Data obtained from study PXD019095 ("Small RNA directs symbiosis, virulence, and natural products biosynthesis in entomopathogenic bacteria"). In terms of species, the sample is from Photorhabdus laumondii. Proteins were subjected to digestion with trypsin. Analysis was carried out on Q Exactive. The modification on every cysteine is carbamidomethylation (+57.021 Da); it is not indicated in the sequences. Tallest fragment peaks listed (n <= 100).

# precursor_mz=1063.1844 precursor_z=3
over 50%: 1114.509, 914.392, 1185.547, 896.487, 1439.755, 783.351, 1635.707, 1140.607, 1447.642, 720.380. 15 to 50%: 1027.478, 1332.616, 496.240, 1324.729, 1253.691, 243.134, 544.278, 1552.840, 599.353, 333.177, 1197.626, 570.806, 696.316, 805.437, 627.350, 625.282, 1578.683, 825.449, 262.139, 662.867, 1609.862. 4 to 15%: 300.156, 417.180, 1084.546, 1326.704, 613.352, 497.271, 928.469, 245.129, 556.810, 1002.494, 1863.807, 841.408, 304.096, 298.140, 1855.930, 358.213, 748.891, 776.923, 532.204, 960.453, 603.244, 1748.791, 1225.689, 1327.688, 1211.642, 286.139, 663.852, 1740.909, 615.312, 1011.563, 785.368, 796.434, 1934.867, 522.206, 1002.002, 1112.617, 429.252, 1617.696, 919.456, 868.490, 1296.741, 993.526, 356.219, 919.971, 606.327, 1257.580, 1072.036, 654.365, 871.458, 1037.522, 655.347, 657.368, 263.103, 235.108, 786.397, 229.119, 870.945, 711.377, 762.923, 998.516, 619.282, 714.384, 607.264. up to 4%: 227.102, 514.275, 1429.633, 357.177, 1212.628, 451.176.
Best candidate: IELSRPEAPFLADLGMDFASIMSAEYADK
Chance of being right: 0.99
Chemical formula: C142H219N33O46S2 | Mass error: +1.9 ppm | Share of listed intensity explained: 87% | Backbone bonds with an ion: 24 of 28 | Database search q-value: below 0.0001 | Measured neutral mass: 3186.531 Da | Residues the ladder does not order: I1-E2, S4-R5, P6-E7, D28-K29
Ion assignments: y10 = 1114.51; y8 = 914.39; y11 = 1185.55; b8 = 896.49; b13 = 1439.76; y7 = 783.35; y15 = 1635.71; b10 = 1140.61; y13 = 1447.64; b13²⁺ = 720.38; y9 = 1027.48; y12 = 1332.62; y4 = 496.24; b12 = 1324.73; b11 = 1253.69; b2 = 243.13; internal PFLAD = 544.28; b14 = 1552.84; b5 = 599.35; y3 = 333.18; b10²⁺ = 570.81; y6 = 696.32; b15²⁺ = 805.44; b11²⁺ = 627.35; y5 = 625.28; y14 = 1578.68; b7 = 825.45; y2 = 262.14; b12²⁺ = 662.87; b15 = 1609.86; internal LAD = 300.16; internal DLGM = 417.18; b9²⁺ = 497.27; b17²⁺ = 928.47; internal PF = 245.13; b18²⁺ iso1 = 1002.49; y17 = 1863.81; internal GMD = 304.10; internal PEA = 298.14; b17 = 1855.93; internal PFL = 358.21; b14²⁺ = 776.92; y16 = 1748.79; a11 = 1225.69; internal DLG = 286.14; b16 = 1740.91; b15-H2O²⁺ = 796.43; y18 = 1934.87; b18²⁺ = 1002.00; a10 = 1112.62; internal APFL = 429.25; y15-H2O = 1617.70; b17-H2O²⁺ = 919.46; a8 = 868.49; a12 = 1296.74; b3 = 356.22; b17-H2O²⁺ iso1 = 919.97; b20-H2O²⁺ = 1072.04; b19²⁺ = 1037.52; internal PEAPFL = 655.35; internal PFLADL = 657.37; internal DF = 263.10; internal YA = 235.11; internal DL = 229.12; b13-H2O²⁺ = 711.38; internal PE = 227.10; y13-H2O = 1429.63; internal ADLG = 357.18; internal SAEY = 451.18